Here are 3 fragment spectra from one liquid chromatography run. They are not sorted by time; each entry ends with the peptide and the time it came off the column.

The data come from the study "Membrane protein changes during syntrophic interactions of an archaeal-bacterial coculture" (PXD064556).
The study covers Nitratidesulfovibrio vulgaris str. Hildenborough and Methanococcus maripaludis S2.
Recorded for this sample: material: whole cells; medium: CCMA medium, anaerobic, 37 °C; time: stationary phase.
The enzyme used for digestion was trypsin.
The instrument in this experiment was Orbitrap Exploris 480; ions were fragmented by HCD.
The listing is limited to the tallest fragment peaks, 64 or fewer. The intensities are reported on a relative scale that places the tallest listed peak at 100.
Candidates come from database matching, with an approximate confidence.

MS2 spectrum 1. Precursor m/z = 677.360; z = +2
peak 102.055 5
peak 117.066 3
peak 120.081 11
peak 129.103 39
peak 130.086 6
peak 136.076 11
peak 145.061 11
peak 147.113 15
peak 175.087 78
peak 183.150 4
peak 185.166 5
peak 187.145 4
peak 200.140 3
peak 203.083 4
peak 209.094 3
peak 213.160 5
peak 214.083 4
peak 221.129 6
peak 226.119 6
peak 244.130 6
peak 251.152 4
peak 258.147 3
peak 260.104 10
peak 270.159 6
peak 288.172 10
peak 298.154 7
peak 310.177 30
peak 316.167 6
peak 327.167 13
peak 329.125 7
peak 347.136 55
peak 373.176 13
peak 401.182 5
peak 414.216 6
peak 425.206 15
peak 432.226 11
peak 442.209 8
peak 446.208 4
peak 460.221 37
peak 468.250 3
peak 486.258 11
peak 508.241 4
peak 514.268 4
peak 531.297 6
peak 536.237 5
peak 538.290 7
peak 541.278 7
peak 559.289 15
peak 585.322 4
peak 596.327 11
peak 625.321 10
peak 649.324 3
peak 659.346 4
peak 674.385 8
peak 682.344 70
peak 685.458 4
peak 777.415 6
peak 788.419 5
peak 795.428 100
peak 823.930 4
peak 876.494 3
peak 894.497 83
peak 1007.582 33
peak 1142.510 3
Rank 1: SGW(+15.99)LVIGSLDYK
Estimated confidence: 90%
Fragment assignments:
peak 102.055 5 ?
peak 117.066 3 a2
peak 120.081 11 ?
peak 129.103 39 y1-H2O
peak 130.086 6 y1-NH3
peak 136.076 11 Y immonium
peak 145.061 11 b2
peak 147.113 15 y1
peak 175.087 78 ?
peak 183.150 4 ?
peak 185.166 5 internal LV-CO
peak 187.145 4 ?
peak 200.140 3 ?
peak 203.083 4 ?
peak 209.094 3 ?
peak 213.160 5 internal LV
peak 214.083 4 ?
peak 221.129 6 ?
peak 226.119 6 ?
peak 244.130 6 ?
peak 251.152 4 ?
peak 258.147 3 internal IGS
peak 260.104 10 internal GW(+15.99)
peak 270.159 6 ?
peak 288.172 10 internal W(+15.99)L-CO
peak 298.154 7 ?
peak 310.177 30 y2
peak 316.167 6 internal W(+15.99)L
peak 327.167 13 ?
peak 329.125 7 b3-H2O
peak 347.136 55 b3
peak 373.176 13 internal GSLD
peak 401.182 5 ?
peak 414.216 6 ?
peak 425.206 15 y3
peak 432.226 11 a4
peak 442.209 8 b4-H2O
peak 446.208 4 ?
peak 460.221 37 b4
peak 468.250 3 ?
peak 486.258 11 ?
peak 508.241 4 ?
peak 514.268 4 ?
peak 531.297 6 a5
peak 536.237 5 ?
peak 538.290 7 y4
peak 541.278 7 b5-H2O
peak 559.289 15 b5
peak 585.322 4 ?
peak 596.327 11 y10-H2O^2
peak 625.321 10 y5
peak 649.324 3 ?
peak 659.346 4 ?
peak 674.385 8 ?
peak 682.344 70 y6
peak 685.458 4 ?
peak 777.415 6 y7-H2O
peak 788.419 5 ?
peak 795.428 100 y7
peak 823.930 4 ?
peak 876.494 3 y8-H2O
peak 894.497 83 y8
peak 1007.582 33 y9
peak 1142.510 3 ?
RT (min): 35.9

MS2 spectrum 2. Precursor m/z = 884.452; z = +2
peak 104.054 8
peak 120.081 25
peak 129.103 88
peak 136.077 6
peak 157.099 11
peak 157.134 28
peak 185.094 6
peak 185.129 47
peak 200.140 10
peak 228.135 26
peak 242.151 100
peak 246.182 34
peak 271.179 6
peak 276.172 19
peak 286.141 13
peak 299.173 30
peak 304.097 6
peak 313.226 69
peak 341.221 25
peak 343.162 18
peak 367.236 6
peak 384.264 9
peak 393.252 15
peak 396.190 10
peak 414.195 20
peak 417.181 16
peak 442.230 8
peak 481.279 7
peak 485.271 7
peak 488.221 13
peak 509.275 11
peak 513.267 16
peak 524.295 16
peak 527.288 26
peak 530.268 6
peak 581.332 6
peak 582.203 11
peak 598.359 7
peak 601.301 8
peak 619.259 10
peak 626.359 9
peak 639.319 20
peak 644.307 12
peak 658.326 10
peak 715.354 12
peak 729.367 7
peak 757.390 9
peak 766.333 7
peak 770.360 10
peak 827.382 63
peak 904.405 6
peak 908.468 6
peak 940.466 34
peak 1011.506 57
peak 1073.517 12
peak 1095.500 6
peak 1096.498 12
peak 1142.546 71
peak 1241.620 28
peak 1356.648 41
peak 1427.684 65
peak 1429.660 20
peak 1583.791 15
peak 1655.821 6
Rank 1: IAGVADVMALGMDMFKV
Estimated confidence: 99%
Fragment assignments:
peak 104.054 8 M immonium
peak 120.081 25 F immonium
peak 129.103 88 internal GV-CO
peak 136.077 6 ?
peak 157.099 11 internal GV
peak 157.134 28 a2
peak 185.094 6 ?
peak 185.129 47 b2
peak 200.140 10 ?
peak 228.135 26 internal AGV
peak 242.151 100 b3
peak 246.182 34 y2
peak 271.179 6 ?
peak 276.172 19 internal FK
peak 286.141 13 internal VAD
peak 299.173 30 internal AGVA
peak 304.097 6 internal GMD
peak 313.226 69 a4
peak 341.221 25 b4
peak 343.162 18 internal GVAD
peak 367.236 6 ?
peak 384.264 9 ?
peak 393.252 15 y3
peak 396.190 10 ?
peak 414.195 20 ?
peak 417.181 16 internal ADVM
peak 442.230 8 ?
peak 481.279 7 ?
peak 485.271 7 ?
peak 488.221 13 ?
peak 509.275 11 b6-H2O
peak 513.267 16 ?
peak 524.295 16 y4
peak 527.288 26 b6
peak 530.268 6 ?
peak 581.332 6 ?
peak 582.203 11 ?
peak 598.359 7 a7
peak 601.301 8 ?
peak 619.259 10 ?
peak 626.359 9 b7
peak 639.319 20 y5
peak 644.307 12 ?
peak 658.326 10 ?
peak 715.354 12 ?
peak 729.367 7 ?
peak 757.390 9 b8
peak 766.333 7 ?
peak 770.360 10 y6
peak 827.382 63 y7
peak 904.405 6 ?
peak 908.468 6 ?
peak 940.466 34 y8
peak 1011.506 57 y9
peak 1073.517 12 ?
peak 1095.500 6 ?
peak 1096.498 12 ?
peak 1142.546 71 y10
peak 1241.620 28 y11
peak 1356.648 41 y12
peak 1427.684 65 y13
peak 1429.660 20 ?
peak 1583.791 15 y15
peak 1655.821 6 ?
RT (min): 56.2

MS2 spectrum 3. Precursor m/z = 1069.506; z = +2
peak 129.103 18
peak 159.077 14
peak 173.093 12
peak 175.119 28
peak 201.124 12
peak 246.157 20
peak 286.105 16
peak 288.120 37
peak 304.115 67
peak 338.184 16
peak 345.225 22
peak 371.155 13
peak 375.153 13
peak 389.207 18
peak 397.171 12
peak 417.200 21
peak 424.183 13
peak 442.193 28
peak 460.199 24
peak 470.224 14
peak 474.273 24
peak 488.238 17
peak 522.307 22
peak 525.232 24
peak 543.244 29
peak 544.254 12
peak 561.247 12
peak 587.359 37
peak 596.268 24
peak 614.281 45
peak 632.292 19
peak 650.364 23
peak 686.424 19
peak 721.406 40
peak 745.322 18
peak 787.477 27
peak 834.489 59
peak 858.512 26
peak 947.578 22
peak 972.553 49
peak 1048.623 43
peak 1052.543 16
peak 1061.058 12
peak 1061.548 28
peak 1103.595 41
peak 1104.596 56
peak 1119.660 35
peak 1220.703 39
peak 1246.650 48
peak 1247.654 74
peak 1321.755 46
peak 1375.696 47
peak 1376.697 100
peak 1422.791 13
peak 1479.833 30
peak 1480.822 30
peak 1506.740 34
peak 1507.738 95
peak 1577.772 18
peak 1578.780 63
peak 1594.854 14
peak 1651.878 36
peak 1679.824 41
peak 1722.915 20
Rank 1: TGETATAMEE(+14.02)MNATVLEVAR
Estimated confidence: 90%
Fragment assignments:
peak 129.103 18 ?
peak 159.077 14 b2
peak 173.093 12 ?
peak 175.119 28 y1
peak 201.124 12 ?
peak 246.157 20 y2
peak 286.105 16 ?
peak 288.120 37 b3
peak 304.115 67 ?
peak 338.184 16 ?
peak 345.225 22 y3
peak 371.155 13 b4-H2O
peak 375.153 13 ?
peak 389.207 18 ?
peak 397.171 12 ?
peak 417.200 21 ?
peak 424.183 13 ?
peak 442.193 28 b5-H2O
peak 460.199 24 b5
peak 470.224 14 ?
peak 474.273 24 y4
peak 488.238 17 ?
peak 522.307 22 ?
peak 525.232 24 ?
peak 543.244 29 b6-H2O
peak 544.254 12 ?
peak 561.247 12 b6
peak 587.359 37 y5
peak 596.268 24 ?
peak 614.281 45 b7-H2O
peak 632.292 19 b7
peak 650.364 23 ?
peak 686.424 19 y6
peak 721.406 40 ?
peak 745.322 18 b8-H2O
peak 787.477 27 y7
peak 834.489 59 ?
peak 858.512 26 y8
peak 947.578 22 ?
peak 972.553 49 y9
peak 1048.623 43 ?
peak 1052.543 16 ?
peak 1061.058 12 ?
peak 1061.548 28 ?
peak 1103.595 41 y10
peak 1104.596 56 ?
peak 1119.660 35 ?
peak 1220.703 39 ?
peak 1246.650 48 y11
peak 1247.654 74 y11+i
peak 1321.755 46 ?
peak 1375.696 47 y12
peak 1376.697 100 ?
peak 1422.791 13 ?
peak 1479.833 30 ?
peak 1480.822 30 ?
peak 1506.740 34 y13
peak 1507.738 95 ?
peak 1577.772 18 y14
peak 1578.780 63 ?
peak 1594.854 14 ?
peak 1651.878 36 ?
peak 1679.824 41 ?
peak 1722.915 20 ?
RT (min): 42.2